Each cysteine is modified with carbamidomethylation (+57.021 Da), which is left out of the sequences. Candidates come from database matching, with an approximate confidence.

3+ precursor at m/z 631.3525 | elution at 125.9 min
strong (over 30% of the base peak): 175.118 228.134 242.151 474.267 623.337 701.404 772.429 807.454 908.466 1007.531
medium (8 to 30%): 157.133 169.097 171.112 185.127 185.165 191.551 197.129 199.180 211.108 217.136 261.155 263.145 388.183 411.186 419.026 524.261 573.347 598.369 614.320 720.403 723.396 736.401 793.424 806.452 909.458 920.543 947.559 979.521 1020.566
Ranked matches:
* ICHLVLGDVLAAGVALDR - firm
Modifications: only the fixed ones; Elemental formula: C83H142N24O24S; Calculated mass: 1891.0350 Da; Bonds covered: 10 of 17; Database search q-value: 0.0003; Protein: Transcriptional regulator, RpiR family (yebK, Q1LPJ6); Measured neutral mass: 1891.036 Da
Peak assignments:
LA-CO internal: 157.133
LG internal: 171.112
y1: 175.118
LA internal: 185.127
AGV internal: 228.134
b3: 411.186
y4: 474.267
b4: 524.261
b5: 623.337
y7: 701.404
b15-H2O²⁺: 736.401
y8: 772.429
b7: 793.424
b8: 908.466
b9: 1007.531

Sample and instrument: The sample analysed here came from Cupriavidus metallidurans CH34. Sample details: medium: Tris-buffered mineral salt medium with sodium gluconate. Enzyme: trypsin. MS instrument: Orbitrap Exploris 480 | fragmentation: HCD.